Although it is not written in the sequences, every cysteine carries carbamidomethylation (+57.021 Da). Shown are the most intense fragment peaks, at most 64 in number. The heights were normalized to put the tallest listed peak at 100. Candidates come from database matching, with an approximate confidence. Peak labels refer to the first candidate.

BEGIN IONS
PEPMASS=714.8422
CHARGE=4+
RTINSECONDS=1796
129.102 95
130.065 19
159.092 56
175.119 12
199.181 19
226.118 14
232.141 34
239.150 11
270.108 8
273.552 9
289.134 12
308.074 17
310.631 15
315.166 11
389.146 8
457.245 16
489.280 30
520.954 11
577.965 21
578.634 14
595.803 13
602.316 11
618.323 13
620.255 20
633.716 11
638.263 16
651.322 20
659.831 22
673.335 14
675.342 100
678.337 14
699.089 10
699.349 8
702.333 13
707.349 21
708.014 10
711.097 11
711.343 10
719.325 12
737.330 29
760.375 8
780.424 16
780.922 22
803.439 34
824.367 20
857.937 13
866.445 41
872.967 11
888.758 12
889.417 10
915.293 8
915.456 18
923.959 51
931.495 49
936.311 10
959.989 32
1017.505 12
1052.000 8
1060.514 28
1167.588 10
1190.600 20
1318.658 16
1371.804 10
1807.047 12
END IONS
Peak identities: 175.119 (y1 +R), 232.141 (y2 +G), 489.280 (y4 +KE), 618.323 (y5 +E), 675.342 (y6 +G), 803.439 (y7 +K), 931.495 (y8 +Q), 1190.600 (y10 +CV), 595.803 (y10^2), 1318.658 (y11 +Q), 659.831 (y11^2), 780.424 (y13^2 +KL), 866.445 (y15^2 +GD), 577.965 (y15^3), 923.959 (y16^2 +D), 678.337 (y17^3 +W), 1060.514 (y18^2 +S), 707.349 (y18^3), 289.134 (b2 +KC), 638.263 (b5 +M(+15.99)TT), 737.330 (b6 +V), 824.367 (b7 +S), 457.245 (y8-H2O^2), 651.322 (y11-NH3^2), 857.937 (y15-NH3^2), 915.456 (y16-NH3^2), 1052.000 (y18-NH3^2), 620.255 (b5-H2O), 310.631 (b5-H2O^2), 673.335 (b6-CH4SO), 719.325 (b6-H2O), 308.074 (int CM(+15.99)), 315.166 (int KGE), 389.146 (int SWD), 159.092 (immonium W), 780.922 (y13^2 13C)
Leading candidate: KCM(+15.99)TTVSWDGDKLQCVQKGEKEGR (99%)
Modifications: oxidation on M3 | Theoretical neutral mass: 2855.3364 Da | Share of listed intensity explained: 67% | Cleavages seen: 16 of 23 | Protein match: Retinol-binding protein 1 (RBP1, P09455) | Taxon: Homo sapiens | Precursor neutral mass: 2855.340 Da

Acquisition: Organism: Homo sapiens. Sample details: clinical group: histologically normal; time: fetal; material: ovary; extract: basic reversed-phase peptide fractionation; method: basic reversed-phase fractionation, LTQ Orbitrap Elite; fraction: 05. Protease for the digest: trypsin. The spectra were recorded with HCD fragmentation.